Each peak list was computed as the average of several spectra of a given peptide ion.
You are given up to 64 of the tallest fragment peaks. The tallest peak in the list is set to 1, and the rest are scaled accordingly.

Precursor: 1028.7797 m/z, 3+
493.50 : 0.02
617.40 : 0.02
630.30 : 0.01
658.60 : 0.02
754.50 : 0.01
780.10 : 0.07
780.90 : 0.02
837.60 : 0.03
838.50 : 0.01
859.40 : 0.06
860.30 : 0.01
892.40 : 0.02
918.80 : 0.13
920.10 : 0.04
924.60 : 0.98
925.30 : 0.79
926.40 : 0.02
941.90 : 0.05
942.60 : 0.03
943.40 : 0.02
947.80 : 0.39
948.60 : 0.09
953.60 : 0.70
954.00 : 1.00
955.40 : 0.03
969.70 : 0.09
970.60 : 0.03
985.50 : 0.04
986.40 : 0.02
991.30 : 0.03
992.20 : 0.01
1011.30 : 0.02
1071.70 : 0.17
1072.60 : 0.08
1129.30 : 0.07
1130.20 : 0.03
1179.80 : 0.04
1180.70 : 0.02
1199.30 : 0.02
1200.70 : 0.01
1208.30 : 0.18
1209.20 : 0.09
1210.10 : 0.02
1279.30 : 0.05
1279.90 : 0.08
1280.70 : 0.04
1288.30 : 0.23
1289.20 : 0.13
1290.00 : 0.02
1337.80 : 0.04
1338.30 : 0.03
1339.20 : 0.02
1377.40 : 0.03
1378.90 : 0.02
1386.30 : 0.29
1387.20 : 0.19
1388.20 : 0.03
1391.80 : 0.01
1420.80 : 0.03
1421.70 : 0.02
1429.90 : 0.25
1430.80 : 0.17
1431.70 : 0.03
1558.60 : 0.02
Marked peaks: y13++ = 780.10, y14++ = 837.60, y15++ = 918.80, y24+++ = 924.60, b9-H2O = 925.30, b9-H2O isotope = 926.40, y25+++ = 953.60, y16++ = 969.70, y8 = 985.50, y8 isotope = 986.40, y26+++ = 991.30, y18++ = 1071.70, y20++ = 1179.80, y21++ = 1208.30, y22++ = 1288.30, y23++ = 1337.80, y24++ = 1386.30, y25++ = 1429.90, y13 = 1558.60
Top hit: ILSPVC[Carbamidomethyl]GTDGFTYDNEC[Carbamidomethyl]GIC[Carbamidomethyl]AHNAEQR
ID confidence: confident, 99%
Chemical formula: C127H194N38O46S3
Matched intensity: 57%
From protein: Ovoinhibitor (SPINK5, P10184)
Residues the ladder does not order: T8-D9, G10-F11, N15-I19, C20-R27

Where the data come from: Taxon: Gallus gallus. Peptides were fragmented with CID. Fragment m/z values are accurate only to about 0.5.